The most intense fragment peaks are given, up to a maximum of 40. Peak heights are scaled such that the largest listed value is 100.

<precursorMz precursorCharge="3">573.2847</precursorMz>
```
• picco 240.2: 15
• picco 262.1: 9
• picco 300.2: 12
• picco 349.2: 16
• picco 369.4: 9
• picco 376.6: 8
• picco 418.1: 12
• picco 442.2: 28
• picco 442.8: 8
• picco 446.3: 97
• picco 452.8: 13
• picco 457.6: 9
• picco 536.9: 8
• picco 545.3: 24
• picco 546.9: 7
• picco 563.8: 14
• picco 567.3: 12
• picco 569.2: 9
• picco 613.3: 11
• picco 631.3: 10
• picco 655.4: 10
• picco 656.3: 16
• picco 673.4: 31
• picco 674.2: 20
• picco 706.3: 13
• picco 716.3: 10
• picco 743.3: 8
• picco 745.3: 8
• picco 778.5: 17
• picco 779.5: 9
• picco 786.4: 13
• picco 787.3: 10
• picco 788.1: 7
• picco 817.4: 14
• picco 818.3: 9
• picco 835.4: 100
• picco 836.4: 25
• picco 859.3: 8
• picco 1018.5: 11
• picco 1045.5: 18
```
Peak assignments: 262.1 y2+ +DK, 349.2 y3+ +S, 446.3 y4+ +P, 545.3 y5+ +V, 673.4 y6+ +Q, 442.2 y8++ +PI, 631.3 b5+, 835.4 b7+ +FG, 418.1 b7++, 1045.5 b9+ +PI, 655.4 y6-H2O+, 656.3 y6-NH3+, 613.3 b5-H2O+, 817.4 b7-H2O+, 786.4 y7+ or b14++, 567.3 precursor-H2O+++, 818.3 b7-H2O+ 13C, 836.4 b7+ 13C
Best hit: EERDTFGPIQVPSDK (near certain)
Matched intensity: 66%
Bond coverage: 7 of 14
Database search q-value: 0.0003
Measured neutral mass: 1716.832 Da
Residues whose order the peaks leave open: E1-T5, F6-G7, P8-I9, D14-K15

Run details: The origin of the sample is Arabidopsis thaliana. Sample details: genotype: DCS5 overexpression (YFP tag); treatment: immunoprecipitation bait DCS5 (YFP tag). Digestion protease: trypsin. Acquisition: HCD on Orbitrap Fusion. Expect fragment mass errors of up to 0.5 m/z.